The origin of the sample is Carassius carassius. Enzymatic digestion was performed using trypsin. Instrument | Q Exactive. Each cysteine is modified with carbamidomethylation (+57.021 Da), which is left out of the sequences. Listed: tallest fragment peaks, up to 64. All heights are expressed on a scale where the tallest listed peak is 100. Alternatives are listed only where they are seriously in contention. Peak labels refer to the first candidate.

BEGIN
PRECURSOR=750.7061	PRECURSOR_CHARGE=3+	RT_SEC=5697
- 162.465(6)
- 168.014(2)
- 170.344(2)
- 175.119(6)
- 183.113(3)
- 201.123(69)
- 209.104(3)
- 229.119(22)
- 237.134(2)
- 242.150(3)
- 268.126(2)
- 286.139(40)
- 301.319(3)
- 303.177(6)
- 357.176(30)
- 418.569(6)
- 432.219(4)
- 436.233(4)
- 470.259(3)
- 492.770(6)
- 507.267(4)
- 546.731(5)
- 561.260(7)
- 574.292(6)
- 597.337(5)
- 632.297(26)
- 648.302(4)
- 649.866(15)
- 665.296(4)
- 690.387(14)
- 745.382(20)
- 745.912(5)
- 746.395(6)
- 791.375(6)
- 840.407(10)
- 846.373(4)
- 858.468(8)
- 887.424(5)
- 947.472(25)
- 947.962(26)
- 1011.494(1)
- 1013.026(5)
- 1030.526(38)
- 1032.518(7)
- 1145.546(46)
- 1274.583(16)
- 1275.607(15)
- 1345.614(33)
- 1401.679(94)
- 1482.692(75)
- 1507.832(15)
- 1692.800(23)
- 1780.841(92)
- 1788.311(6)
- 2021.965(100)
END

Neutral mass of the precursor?
The neutral mass is 2249.096 Da, from (m/z − 1.00728) × 3.

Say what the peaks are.
* 175.119 = y1 +R
* 303.177 = y2 +Q
* 432.219 = y3 +E
* 561.260 = y4 +E
* 632.297 = y5 +A
* 745.382 = y6 +I
* 858.468 = y7 +I
* 1030.526 = y9 +GD
* 1145.546 = y10 +N(deam)
* 1274.583 = y11 +E
* 1345.614 = y12 +A
* 1482.692 = y13 +H
* 791.375 = y14++ +V
* 1780.841 = y16 +AQ
* 947.472 = y17++ +I
* 2021.965 = y19 +GA
* 1011.494 = y19++
* 229.119 = b2 +DL
* 286.139 = b3 +G
* 357.176 = b4 +A
* 470.259 = b5 +I
* 1692.800 = y15-NH3
* 268.126 = b3-H2O
* 201.123 = a2
* 209.104 = int(HA)
* 237.134 = int(VH)
* 242.150 = int(LGA)

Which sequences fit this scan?
DLGAIAQVHAEN(deam)GDIIAEEQR
Match confidence: 0.99

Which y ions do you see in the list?
y1, y2, y3, y4, y5, y6, y7, y9, y10, y11, y12, y13, y14, y16, y17 and y19.

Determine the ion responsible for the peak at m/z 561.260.
The ion y4 accounts for m/z 561.260: the last 4 residues (EEQR), charge 1+.

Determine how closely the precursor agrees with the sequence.
The expected m/z is 750.7047, making the error +1.8 ppm.

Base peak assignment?
It is y19 at m/z 2021.965: the last 19 residues (GAIAQVHAENGDIIAEEQR), charge 1+.